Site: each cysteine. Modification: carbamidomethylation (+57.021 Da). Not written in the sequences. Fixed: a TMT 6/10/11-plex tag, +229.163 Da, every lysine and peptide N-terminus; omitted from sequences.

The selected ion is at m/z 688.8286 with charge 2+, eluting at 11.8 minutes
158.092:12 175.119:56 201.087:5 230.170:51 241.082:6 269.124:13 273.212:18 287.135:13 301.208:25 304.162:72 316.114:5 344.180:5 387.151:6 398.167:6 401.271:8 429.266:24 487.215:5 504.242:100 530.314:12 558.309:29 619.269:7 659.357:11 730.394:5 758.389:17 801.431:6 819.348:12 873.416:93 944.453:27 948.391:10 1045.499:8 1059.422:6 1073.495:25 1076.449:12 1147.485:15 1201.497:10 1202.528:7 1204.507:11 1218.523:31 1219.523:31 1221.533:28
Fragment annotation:
ion	m/z
y1	175.119
y2	304.162
y4	504.242
y5	619.269
y7	819.348
y8	948.391
y9	1076.449
b1	301.208
b2	429.266
b3	558.309
b5	758.389
b6	873.416
b7	944.453
b8	1073.495
b9	1202.528
y1-NH3	158.092
y2-NH3	287.135
y4-NH3	487.215
y9-NH3	1059.422
a1	273.212
a2	401.271
a3	530.314
a5	730.394
a8	1045.499
int(EA)	201.087
int(EAD)	316.114
int(QEE)	387.151
whole tag	230.170
Likeliest peptide: AQEEADAEER [99%]
Molecular formula: C52[13C]4H90N15[15N]O24 | Precursor mass error: +0.6 ppm | Matched intensity: 79% | Bonds covered: 8 of 9 | Residues whose order the peaks leave open: E4-A5

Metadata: Species: Rattus norvegicus. Digestion protease: trypsin. Instrument = Orbitrap Fusion; fragmentation = HCD.